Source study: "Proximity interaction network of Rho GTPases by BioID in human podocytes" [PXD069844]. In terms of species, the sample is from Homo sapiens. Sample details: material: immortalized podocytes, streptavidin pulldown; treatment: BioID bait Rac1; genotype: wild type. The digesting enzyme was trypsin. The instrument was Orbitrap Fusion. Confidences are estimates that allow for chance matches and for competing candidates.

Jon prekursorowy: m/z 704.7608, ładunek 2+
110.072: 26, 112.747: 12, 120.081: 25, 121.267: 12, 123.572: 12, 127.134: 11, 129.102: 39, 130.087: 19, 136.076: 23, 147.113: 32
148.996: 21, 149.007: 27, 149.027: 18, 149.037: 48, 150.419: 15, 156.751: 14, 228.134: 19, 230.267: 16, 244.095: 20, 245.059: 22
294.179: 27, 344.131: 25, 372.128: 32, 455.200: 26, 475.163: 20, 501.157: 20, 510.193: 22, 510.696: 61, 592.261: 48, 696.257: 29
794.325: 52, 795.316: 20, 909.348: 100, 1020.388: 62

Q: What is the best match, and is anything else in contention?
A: [-17.0265]-QC[+58.0055]VQDSDHC[+58.0055]FK - 99%

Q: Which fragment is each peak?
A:
- 110.072: H immonium
- 120.081: F immonium
- 129.102: y1-H2O
- 130.087: y1-NH3
- 147.113: y1
- 228.134: int. VQ
- 244.095: int. QD
- 245.059: a2
- 294.179: y2
- 344.131: a3
- 372.128: b3
- 455.200: y3
- 510.193: y8-H2O++
- 510.696: y8-NH3++
- 592.261: y4
- 696.257: prec-NH3++
- 794.325: y6
- 909.348: y7
- 1020.388: y8-NH3

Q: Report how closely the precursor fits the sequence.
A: The error is 0.0 ppm, given a calculated m/z of 704.7608.

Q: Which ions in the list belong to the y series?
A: y1, y2, y3, y4, y6 and y7.

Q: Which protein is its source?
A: Neurogenic locus notch homolog protein 2 (NOTCH2, Q04721), residues 1631 to 1641.